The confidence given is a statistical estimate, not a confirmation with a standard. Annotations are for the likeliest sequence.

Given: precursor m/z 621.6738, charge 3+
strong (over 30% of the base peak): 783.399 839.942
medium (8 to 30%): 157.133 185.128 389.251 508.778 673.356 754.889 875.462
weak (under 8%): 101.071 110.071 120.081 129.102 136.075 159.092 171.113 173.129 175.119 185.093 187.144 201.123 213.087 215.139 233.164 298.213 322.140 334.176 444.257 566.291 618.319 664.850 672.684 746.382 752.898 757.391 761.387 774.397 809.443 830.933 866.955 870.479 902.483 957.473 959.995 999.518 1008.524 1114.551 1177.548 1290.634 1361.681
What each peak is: 136.075 (Imm-Y) | 157.133 (a2) | 171.113 (internal IG) | 175.119 (y1) | 185.128 (b2) | 187.144 (internal TL-28) | 215.139 (internal TL) | 298.213 (b3) | 322.140 (internal GYT) | 334.176 (internal IGY) | 389.251 (y3) | 444.257 (y7^2) | 508.778 (y8^2) | 566.291 (y9^2) | 618.319 (y5) | 664.850 (y11-17^2) | 673.356 (y11^2) | 746.382 (y12-17^2) | 754.889 (y12^2) | 757.391 (y6-17) | 774.397 (y13-18^2) | 783.399 (y13^2) | 830.933 (y14-18^2) | 839.942 (y14^2) | 866.955 (y15-17^2) | 870.479 (y7-17) | 875.462 (y15^2) | 999.518 (y8-17) | 1114.551 (y9-17)
Leading candidate: LAIGYTLDELRNDITR
Match probability: 99%
Alternatives: none close
Mods: none
Formula: C81H135N23O27
Calculated mass: 1861.9898 Da
Mass error: +5.3 ppm
Backbone bonds with an ion: 11 of 15
Protein: Carbamoyl phosphate synthase large chain (carB, B2URJ1)
Residues the ladder does not order: T6-L7, L10-R11, N12-D13, I14-T15

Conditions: Species: Akkermansia muciniphila ATCC BAA-835. Sample conditions: strain: MucT (ATCC BAA-835); material: cells; medium: basal medium; treatment: vehicle control; time: 21 h. The protein sample was treated with trypsin for digestion. How were the spectra acquired? On Orbitrap Exploris 480, using HCD.